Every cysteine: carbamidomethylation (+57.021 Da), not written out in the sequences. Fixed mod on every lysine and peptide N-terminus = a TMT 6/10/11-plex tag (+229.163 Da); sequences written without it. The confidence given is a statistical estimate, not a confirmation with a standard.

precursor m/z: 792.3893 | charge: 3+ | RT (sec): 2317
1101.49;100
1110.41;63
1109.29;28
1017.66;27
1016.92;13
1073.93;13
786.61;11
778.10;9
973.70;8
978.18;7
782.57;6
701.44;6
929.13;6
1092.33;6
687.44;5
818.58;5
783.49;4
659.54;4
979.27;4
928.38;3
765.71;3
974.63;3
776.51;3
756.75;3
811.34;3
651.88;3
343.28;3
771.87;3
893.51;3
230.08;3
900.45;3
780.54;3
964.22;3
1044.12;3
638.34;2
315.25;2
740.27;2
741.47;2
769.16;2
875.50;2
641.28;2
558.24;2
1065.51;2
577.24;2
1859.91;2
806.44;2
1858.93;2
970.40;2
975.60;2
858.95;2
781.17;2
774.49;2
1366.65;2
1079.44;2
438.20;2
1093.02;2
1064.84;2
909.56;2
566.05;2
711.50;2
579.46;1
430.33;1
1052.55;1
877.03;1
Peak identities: none
Matches: no reliable match
Measured neutral mass: 2374.146 Da

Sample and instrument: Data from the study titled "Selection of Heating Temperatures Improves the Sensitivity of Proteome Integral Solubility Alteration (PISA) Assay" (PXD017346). Organism(s): Homo sapiens. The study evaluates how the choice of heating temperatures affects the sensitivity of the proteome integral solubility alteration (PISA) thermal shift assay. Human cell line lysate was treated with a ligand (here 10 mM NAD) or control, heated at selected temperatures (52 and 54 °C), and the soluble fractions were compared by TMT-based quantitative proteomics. Recorded for this sample: material: cell line lysate. Digestion enzyme: trypsin. These are CID spectra acquired on Orbitrap Fusion. The fragment scans are low resolution (about ±0.5 m/z).